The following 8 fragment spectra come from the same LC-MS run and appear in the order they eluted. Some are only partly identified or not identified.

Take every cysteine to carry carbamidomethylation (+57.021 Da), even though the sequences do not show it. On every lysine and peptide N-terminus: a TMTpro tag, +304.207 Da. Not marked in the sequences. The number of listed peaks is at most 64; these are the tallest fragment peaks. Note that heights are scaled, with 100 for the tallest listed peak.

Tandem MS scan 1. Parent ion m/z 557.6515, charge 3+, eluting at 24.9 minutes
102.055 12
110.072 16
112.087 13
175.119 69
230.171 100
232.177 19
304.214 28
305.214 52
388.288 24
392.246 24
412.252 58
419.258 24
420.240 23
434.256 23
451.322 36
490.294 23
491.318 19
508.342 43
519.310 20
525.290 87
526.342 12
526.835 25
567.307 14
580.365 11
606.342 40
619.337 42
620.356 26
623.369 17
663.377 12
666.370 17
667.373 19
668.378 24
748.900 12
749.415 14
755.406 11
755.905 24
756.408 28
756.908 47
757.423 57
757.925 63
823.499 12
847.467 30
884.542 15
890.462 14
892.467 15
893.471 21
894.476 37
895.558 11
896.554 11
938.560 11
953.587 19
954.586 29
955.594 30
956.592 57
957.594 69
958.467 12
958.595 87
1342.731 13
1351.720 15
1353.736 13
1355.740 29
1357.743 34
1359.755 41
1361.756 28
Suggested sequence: NAELDSEKR via the M+1 peak [fair, 80%] / something else [speculative, 20%]
Peaks accounted for: 102.055 = imm(E), 112.087 = imm(R-NH3), 175.119 = y1+, 304.214 = y2++, 305.214 = cleaved tag, 412.252 = y4++, 419.258 = b1+, 490.294 = b2+, 619.337 = b3+, 823.499 = y4+

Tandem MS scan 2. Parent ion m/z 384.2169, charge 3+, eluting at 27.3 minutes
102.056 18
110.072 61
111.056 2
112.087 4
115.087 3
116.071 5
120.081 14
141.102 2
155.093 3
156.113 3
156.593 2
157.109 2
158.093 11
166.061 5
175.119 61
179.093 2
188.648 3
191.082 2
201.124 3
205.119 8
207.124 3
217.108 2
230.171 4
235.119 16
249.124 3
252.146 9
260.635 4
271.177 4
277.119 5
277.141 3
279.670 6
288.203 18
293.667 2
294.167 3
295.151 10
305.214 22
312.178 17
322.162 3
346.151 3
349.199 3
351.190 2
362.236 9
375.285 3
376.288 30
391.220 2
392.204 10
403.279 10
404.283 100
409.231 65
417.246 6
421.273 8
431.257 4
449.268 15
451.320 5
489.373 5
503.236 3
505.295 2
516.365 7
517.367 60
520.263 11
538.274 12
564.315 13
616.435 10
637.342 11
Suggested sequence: GSHFEIR via the M+1 peak [firm, 99%]
Modifications: only the fixed ones; Theoretical neutral mass: 1148.6263 Da; Cleavages seen: 6 of 6; Residues the ladder does not order: none
Peaks accounted for: 102.056 = imm(E), 110.072 = imm(H), 112.087 = imm(R-NH3), 120.081 = imm(F), 157.109 = y1-H2O+, 158.093 = y1-NH3+, 175.119 = y1+, 271.177 = y2-NH3+, 288.203 = y2+, 293.667 = b3++, 294.167 = b3++ M+1, 305.214 = cleaved tag, 351.190 = y5++, 362.236 = b1+, 417.246 = y3+, 421.273 = a2+, 431.257 = b2-H2O+, 449.268 = b2+, 564.315 = y4+

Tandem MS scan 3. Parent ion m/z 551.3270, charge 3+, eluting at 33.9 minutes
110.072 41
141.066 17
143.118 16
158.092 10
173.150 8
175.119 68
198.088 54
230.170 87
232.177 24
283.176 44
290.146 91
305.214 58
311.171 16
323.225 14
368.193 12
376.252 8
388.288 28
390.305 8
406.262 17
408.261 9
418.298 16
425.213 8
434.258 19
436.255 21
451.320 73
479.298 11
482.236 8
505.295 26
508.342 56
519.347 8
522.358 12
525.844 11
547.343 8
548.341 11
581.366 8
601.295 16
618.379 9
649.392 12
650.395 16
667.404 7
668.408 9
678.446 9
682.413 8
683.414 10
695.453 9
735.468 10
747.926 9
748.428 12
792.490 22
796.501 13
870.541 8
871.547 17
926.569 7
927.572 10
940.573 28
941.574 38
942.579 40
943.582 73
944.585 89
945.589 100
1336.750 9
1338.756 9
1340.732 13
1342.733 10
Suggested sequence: EALKPVDDR via the M+1 peak [firm, 99%]
Modifications: only the fixed ones; Theoretical neutral mass: 1649.9598 Da; Cleavages seen: 6 of 8; Residues the ladder does not order: P5-D7
Peaks accounted for: 158.092 = y1-NH3+, 175.119 = y1+, 290.146 = y2+, 305.214 = cleaved tag, 406.262 = a1+, 434.258 = b1+, 505.295 = b2+, 525.844 = b4++, 601.295 = y5+, 618.379 = b3+

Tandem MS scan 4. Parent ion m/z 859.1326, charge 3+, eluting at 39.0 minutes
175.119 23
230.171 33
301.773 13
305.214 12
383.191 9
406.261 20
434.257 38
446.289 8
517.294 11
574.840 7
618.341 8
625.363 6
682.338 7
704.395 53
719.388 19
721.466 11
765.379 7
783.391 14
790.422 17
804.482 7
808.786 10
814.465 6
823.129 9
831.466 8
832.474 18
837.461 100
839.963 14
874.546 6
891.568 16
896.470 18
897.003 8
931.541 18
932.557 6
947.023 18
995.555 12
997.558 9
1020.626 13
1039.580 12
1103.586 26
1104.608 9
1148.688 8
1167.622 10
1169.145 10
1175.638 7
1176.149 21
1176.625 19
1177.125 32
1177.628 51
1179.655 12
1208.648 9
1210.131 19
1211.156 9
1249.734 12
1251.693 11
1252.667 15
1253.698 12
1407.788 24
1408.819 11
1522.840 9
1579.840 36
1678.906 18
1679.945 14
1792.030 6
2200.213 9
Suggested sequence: EM[Oxidation]TTIVGDGTTQEAVNKR via the M+1 peak [firm, 99%]
Modifications: oxidation on M2; Theoretical neutral mass: 2573.3616 Da; Cleavages seen: 13 of 17; Residues the ladder does not order: G7-D8, G9-T10, A14-V15, N16-K17
Peaks accounted for: 175.119 = y1+, 305.214 = cleaved tag, 406.261 = a1+, 434.257 = b1+, 446.289 = y5++, 517.294 = b2-CH4SO+, 574.840 = y7++, 618.341 = b3-CH4SO+, 625.363 = y8++, 682.338 = b3+, 704.395 = y10++, 719.388 = b4-CH4SO+, 721.466 = y3+, 765.379 = b4-H2O+, 783.391 = b4+, 790.422 = y12++, 832.474 = b5-CH4SO+, 837.461 = precursor-CH4SO+++, 839.963 = y13++, 874.546 = y5-NH3+, 891.568 = y5+, 896.470 = b5+, 931.541 = b6-CH4SO+, 947.023 = y15++, 995.555 = b6+, 997.558 = y16++, 1020.626 = y6+, 1103.586 = b8-CH4SO+, 1148.688 = y7+, 1249.734 = y8+, 1407.788 = y10+, 1579.840 = y12+, 1678.906 = y13+

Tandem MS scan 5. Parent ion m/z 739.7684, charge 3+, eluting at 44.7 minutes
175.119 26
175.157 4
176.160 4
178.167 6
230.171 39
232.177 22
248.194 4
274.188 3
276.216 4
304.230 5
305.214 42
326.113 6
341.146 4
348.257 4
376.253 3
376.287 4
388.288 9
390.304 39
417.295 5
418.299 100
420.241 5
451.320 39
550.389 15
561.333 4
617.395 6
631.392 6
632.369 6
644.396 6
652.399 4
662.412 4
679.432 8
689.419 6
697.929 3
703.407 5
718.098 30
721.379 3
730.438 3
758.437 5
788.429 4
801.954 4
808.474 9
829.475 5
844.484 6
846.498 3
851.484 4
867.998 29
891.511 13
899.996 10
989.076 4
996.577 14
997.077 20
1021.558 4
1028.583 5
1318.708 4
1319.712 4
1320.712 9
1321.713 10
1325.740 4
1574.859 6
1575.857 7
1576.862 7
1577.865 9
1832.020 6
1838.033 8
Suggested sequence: LPENAKM[Oxidation]EEVK via the M+1 peak [firm, 99%]
Modifications: oxidation on M7; Theoretical neutral mass: 2215.2704 Da; Cleavages seen: 9 of 10; Residues the ladder does not order: P2-E3
Peaks accounted for: 305.214 = cleaved tag, 341.146 = internal PEN, 390.304 = a1+, 418.299 = b1+, 451.320 = y1+, 550.389 = y2+, 631.392 = b6++, 644.396 = b3+, 679.432 = y3+, 718.098 = precursor-CH4SO+++, 730.438 = a4+, 758.437 = b4+, 808.474 = y4+, 829.475 = b5+, 844.484 = internal PENAK, 867.998 = y10-CH4SO++, 891.511 = y5-CH4SO+, 899.996 = y10++

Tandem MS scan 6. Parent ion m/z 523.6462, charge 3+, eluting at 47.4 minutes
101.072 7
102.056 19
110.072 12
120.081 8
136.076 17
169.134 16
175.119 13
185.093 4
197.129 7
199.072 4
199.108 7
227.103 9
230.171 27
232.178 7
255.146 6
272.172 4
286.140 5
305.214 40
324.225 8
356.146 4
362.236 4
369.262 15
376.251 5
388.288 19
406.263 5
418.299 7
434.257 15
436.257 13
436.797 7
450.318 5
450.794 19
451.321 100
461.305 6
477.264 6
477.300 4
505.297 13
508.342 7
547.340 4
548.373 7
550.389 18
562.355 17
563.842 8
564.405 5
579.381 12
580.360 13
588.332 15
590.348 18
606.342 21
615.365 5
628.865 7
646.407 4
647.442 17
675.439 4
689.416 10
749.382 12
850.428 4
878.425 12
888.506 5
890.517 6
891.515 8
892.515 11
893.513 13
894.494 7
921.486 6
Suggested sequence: EATLSDPVK via the M+1 peak [firm, 99%]
Modifications: only the fixed ones; Theoretical neutral mass: 1566.9114 Da; Cleavages seen: 6 of 8; Residues the ladder does not order: L4-D6
Peaks accounted for: 102.056 = imm(E), 305.214 = cleaved tag, 324.225 = y3++, 406.263 = a1+, 434.257 = b1+, 451.321 = y1+, 477.300 = a2+, 505.297 = b2+, 550.389 = y2+, 588.332 = b3-H2O+, 606.342 = b3+, 647.442 = y3+, 921.486 = b6+

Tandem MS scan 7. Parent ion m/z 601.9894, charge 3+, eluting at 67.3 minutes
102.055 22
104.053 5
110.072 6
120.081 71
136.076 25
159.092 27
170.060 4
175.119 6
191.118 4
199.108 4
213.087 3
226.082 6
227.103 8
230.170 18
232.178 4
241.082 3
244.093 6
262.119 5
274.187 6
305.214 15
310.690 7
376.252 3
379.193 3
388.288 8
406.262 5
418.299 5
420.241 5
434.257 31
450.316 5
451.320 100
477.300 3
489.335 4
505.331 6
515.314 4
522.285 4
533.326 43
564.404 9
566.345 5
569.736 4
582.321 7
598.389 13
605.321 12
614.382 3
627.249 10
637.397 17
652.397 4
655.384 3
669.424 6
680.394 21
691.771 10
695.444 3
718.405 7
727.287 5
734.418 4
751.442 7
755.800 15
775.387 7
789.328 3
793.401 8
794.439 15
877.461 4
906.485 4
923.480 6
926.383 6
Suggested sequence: EVFNEENWK via the M+1 peak [firm, 99%]
Modifications: only the fixed ones; Theoretical neutral mass: 1801.9496 Da; Cleavages seen: 8 of 8; Residues the ladder does not order: none
Peaks accounted for: 102.055 = imm(E), 120.081 = imm(F), 159.092 = imm(W), 226.082 = internal NE-H2O, 244.093 = internal NE, 262.119 = internal FN, 305.214 = cleaved tag, 310.690 = y2-NH3++, 406.262 = a1+, 434.257 = b1+, 451.320 = y1+, 505.331 = a2+, 515.314 = b2-H2O+, 533.326 = b2+, 637.397 = y2+, 652.397 = a3+, 680.394 = b3+, 734.418 = y3-NH3+, 751.442 = y3+, 794.439 = b4+, 923.480 = b5+

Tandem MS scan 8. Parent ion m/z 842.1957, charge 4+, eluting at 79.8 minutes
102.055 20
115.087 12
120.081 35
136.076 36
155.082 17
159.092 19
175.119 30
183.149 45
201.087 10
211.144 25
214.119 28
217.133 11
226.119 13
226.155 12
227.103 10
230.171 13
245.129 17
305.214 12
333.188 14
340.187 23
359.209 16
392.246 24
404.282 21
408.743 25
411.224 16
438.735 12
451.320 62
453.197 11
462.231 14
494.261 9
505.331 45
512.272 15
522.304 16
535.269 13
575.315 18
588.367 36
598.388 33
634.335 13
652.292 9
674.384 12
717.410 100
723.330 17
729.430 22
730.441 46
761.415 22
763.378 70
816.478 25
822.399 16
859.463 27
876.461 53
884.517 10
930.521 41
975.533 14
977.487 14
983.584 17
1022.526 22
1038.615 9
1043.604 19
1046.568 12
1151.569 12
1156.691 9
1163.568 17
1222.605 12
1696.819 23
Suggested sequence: SPVEVNLIPIEATPETFAEYGQVIEASR via the M+2 peak [firm, 99%]
Modifications: only the fixed ones; Theoretical neutral mass: 3362.7570 Da; Cleavages seen: 17 of 27; Residues the ladder does not order: P2-V3, P9-T13, P14-F17, G21-Q22, A26-S27
Peaks accounted for: 102.055 = imm(E), 120.081 = imm(F), 136.076 = imm(Y), 175.119 = y1+, 305.214 = cleaved tag, 333.188 = y3+, 340.187 = internal PIE, 392.246 = b1+, 411.224 = internal PIEA, 462.231 = y4+, 512.272 = internal PIEAT, 575.315 = y5+, 588.367 = b3+, 674.384 = y6+, 717.410 = b4+, 816.478 = b5+, 859.463 = y8+, 930.521 = b6+, 1022.526 = y9+, 1043.604 = b7+, 1151.569 = y10+, 1156.691 = b8+, 1222.605 = y11+, 1696.819 = y15+

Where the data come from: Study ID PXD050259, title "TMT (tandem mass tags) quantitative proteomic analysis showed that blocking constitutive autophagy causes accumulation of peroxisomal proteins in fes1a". Organism of origin: Arabidopsis thaliana. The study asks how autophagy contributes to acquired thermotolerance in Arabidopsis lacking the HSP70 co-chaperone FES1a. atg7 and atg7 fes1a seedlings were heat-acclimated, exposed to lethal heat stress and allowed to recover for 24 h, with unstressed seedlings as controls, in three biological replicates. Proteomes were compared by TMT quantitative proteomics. Sample details: material: seedlings; medium: MS solid medium. The digestion used trypsin. Which instrument and fragmentation? Q Exactive HF and HCD.